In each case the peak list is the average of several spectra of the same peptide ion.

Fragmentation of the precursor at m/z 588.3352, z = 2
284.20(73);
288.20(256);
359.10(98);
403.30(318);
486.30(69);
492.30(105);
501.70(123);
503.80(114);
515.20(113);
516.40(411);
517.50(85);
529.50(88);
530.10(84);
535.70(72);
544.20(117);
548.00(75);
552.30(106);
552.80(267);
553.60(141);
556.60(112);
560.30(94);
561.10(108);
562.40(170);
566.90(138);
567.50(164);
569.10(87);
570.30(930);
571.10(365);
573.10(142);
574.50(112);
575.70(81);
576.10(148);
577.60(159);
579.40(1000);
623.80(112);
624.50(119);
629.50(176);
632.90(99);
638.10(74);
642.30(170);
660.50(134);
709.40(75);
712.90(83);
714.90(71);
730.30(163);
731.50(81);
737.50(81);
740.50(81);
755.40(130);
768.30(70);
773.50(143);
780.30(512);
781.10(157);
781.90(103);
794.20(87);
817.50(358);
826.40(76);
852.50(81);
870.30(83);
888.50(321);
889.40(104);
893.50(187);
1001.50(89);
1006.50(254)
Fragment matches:
288.20: b3 or y2
359.10: b4
403.30: y3
516.40: y4
517.50: y4 M+1
579.40: prec-H2O^2
629.50: y5
642.30: b7-H2O
660.50: b7
755.40: b8-H2O
773.50: b8
817.50: y7
888.50: y8 or b9
1001.50: b10 or y9
Ranked matches:
  SSIASTILDLR	99%
Elemental formula: C50H90N14O18 | Explained intensity: 34% | Source protein: Rho guanine nucleotide exchange factor gef2 (gef2, Q09733) | Protein positions: 496-506

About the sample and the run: The material is from Schizosaccharomyces pombe. The spectra were recorded with CID fragmentation. Fragment m/z values are accurate only to about 0.5.